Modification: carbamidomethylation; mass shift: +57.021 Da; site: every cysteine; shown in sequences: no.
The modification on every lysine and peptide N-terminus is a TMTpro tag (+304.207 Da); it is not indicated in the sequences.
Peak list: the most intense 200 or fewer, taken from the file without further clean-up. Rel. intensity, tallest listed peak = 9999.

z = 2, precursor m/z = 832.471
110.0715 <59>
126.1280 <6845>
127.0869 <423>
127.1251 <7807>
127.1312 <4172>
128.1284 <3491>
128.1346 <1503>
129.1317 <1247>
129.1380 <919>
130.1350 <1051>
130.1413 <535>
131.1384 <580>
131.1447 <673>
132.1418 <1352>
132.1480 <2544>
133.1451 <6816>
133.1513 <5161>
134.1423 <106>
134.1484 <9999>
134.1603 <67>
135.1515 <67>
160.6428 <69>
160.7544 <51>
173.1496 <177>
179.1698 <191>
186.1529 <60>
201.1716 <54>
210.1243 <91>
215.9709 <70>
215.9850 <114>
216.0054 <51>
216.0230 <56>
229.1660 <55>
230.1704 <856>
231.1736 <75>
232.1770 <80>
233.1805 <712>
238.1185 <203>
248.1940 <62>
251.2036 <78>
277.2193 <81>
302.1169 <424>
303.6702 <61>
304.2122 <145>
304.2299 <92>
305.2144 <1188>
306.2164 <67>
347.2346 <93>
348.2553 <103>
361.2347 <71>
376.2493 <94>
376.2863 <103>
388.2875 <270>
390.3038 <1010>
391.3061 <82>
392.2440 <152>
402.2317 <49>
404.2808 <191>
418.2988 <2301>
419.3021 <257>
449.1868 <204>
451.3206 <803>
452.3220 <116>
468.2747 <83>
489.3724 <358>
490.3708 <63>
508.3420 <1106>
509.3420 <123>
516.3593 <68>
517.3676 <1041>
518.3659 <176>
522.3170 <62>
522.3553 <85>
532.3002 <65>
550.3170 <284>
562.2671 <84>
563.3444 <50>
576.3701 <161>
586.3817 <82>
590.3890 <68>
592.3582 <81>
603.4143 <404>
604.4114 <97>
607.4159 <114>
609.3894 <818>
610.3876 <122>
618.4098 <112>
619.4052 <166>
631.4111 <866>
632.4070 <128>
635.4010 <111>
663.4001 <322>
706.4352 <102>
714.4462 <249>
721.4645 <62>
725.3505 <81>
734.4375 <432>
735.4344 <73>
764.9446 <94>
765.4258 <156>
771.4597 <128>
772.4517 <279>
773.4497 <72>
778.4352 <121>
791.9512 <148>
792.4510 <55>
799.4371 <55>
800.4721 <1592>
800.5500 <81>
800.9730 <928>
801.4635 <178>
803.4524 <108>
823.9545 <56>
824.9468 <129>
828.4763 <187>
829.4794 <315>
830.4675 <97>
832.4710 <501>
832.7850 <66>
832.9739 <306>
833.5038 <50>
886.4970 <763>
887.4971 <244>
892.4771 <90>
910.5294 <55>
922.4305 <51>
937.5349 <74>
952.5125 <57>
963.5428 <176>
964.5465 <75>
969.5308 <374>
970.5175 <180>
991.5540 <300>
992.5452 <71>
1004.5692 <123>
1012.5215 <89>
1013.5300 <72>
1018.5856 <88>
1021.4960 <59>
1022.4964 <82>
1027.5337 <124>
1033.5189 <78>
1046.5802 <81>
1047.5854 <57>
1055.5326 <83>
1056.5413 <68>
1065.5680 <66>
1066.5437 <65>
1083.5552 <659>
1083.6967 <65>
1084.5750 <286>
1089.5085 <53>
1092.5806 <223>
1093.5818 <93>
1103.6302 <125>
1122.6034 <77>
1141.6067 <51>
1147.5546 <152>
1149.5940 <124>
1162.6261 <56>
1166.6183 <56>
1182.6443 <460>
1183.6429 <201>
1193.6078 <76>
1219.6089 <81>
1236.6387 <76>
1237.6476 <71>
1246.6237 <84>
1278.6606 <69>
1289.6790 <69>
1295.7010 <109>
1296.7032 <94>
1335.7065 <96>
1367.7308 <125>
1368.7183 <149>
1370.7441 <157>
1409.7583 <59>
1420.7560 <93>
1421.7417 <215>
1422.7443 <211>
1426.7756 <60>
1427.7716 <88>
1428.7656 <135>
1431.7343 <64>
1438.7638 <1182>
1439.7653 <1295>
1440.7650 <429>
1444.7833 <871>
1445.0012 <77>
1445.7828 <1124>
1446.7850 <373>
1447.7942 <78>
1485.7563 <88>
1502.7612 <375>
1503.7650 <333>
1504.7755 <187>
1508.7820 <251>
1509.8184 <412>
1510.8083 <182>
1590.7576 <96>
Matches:
1. LVNM[Oxidation]GGYTGK: 99%
Mods: oxidation on M4
Chemical formula: C61[13C]14H124N14[15N]4O21S
Calculated mass: 1662.9260 Da
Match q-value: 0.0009
Observed mass: 1662.927 Da
Order not shown by the fragments: none
Fragment matches: 134.1484 is reporter ion, 127.1251 is reporter ion, 126.1280 is reporter ion, 133.1451 is reporter ion, 133.1513 is reporter ion, 127.1312 is reporter ion, 128.1284 is reporter ion, 132.1480 is reporter ion, 418.2988 is b1, 800.4721 is precursor-CH4SO^2, 128.1346 is reporter ion, 132.1418 is reporter ion, 129.1317 is reporter ion, 305.2144 is cleaved tag, 508.3420 is y2, 130.1350 is reporter ion, 517.3676 is b2, 390.3038 is a1, 800.9730 is precursor-CH4SO^2 iso1, 129.1380 is reporter ion, 631.4111 is b3, 609.3894 is y3, 451.3206 is y1, 886.4970 is y6, 131.1447 is reporter ion, 131.1384 is reporter ion, 130.1413 is reporter ion, 832.4710 is precursor^2, 1182.6443 is y9-CH4SO, 603.4143 is a3, 969.5308 is y7-CH4SO, 489.3724 is a2, 829.4794 is y5, 832.9739 is precursor^2 iso1, 991.5540 is b7-CH4SO, 772.4517 is y4, 419.3021 is b1 iso1, 714.4462 is b4-CH4SO, 887.4971 is y6 iso1, 1183.6429 is y9-CH4SO iso1, 518.3659 is b2 iso1, 509.3420 is y2 iso1, 610.3876 is y3 iso1, 452.3220 is y1 iso1, 134.1423 is reporter ion, 391.3061 is a1 iso1, 592.3582 is y3-NH3, 773.4497 is y4 iso1, 134.1603 is reporter ion, 135.1515 is reporter ion, 306.2164 is cleaved tag iso1, 490.3708 is a2 iso1, 823.9545 is precursor-NH3^2

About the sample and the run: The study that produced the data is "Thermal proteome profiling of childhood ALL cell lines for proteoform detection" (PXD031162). Sample origin: Homo sapiens. The sample: material: cells; health: childhood B cell precursor acute lymphoblastic leukemia; extract: soluble protein after heat treatment; fraction: 56. Proteins were digested with trypsin. Spectra from Q Exactive HF, fragmentation method HCD.